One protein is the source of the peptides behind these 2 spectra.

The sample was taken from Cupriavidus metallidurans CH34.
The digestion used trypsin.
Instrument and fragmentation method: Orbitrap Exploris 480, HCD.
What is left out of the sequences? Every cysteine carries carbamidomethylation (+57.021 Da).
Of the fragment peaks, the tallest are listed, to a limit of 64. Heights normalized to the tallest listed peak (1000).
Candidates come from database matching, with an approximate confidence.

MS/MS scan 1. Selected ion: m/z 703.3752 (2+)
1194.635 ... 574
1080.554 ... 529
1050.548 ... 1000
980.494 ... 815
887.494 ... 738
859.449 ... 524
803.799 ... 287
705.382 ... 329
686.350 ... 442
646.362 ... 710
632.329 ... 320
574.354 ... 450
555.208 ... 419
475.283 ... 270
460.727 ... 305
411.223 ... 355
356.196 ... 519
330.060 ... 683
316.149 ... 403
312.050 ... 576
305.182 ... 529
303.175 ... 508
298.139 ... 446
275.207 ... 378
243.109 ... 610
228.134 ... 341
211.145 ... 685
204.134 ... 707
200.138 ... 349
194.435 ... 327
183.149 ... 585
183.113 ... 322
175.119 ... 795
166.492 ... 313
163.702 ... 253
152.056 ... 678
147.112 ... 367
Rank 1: INQYGGQAVGLTGK (very high)
Fragment ions:
ion	m/z
y1	147.11
y2	204.13
y3	305.18
y5	475.28
y6	574.35
y10	887.49
y11	1050.55
b2	228.13
b3	356.20
a2	200.14
internal-GGQ	243.11

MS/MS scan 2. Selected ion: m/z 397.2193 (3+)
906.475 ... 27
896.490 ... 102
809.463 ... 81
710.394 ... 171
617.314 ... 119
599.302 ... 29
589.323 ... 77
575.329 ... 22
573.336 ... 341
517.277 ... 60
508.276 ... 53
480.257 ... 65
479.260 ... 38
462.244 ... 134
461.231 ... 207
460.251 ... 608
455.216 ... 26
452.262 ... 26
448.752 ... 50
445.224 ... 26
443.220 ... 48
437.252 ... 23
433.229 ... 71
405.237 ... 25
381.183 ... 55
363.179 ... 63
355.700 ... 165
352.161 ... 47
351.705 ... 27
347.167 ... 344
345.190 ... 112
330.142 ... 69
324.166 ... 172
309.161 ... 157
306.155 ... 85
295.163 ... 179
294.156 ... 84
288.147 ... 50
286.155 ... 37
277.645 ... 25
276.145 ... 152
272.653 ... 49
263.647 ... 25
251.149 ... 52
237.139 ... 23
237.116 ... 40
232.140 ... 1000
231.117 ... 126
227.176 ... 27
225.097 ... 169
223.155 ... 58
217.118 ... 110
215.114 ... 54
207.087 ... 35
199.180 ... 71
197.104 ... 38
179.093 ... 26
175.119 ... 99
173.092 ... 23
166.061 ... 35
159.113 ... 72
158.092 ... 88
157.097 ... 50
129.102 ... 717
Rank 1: GVHSVHIIDGR (very high)
Fragment ions:
ion	m/z
y1	175.12
y2	232.14
y3	347.17
y4	460.25
y5	573.34
y6	710.39
y6²⁺	355.70
y7	809.46
y7²⁺	405.24
y8	896.49
y8²⁺	448.75
y9²⁺	517.28
y9³⁺	345.19
b2	157.10
b3	294.16
b5	480.26
b6	617.31
b6²⁺	309.16
y1-NH3	158.09
y2-NH3	215.11
y3-NH3	330.14
y4-NH3	443.22
b3-H2O	276.15
b4-H2O	363.18
b5-H2O	462.24
b6-H2O	599.30
a2	129.10
a5	452.26
a6	589.32
internal-HS-CO	197.10
internal-II-CO	199.18
internal-HS-H2O	207.09
internal-HI-CO	223.16
internal-HS	225.10
internal-II	227.18
internal-HI	251.15
internal-VHS-H2O	306.16
internal-VHS	324.17
internal-SVHI	437.25
internal-HIID	479.26

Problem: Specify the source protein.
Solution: Acetylglutamate kinase (argB, Q1LS50).

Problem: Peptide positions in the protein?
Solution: INQYGGQAVGLTGK (130-143), GVHSVHIIDGR (277-287).

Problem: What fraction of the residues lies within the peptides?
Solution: 25 of 309 residues covered (8%).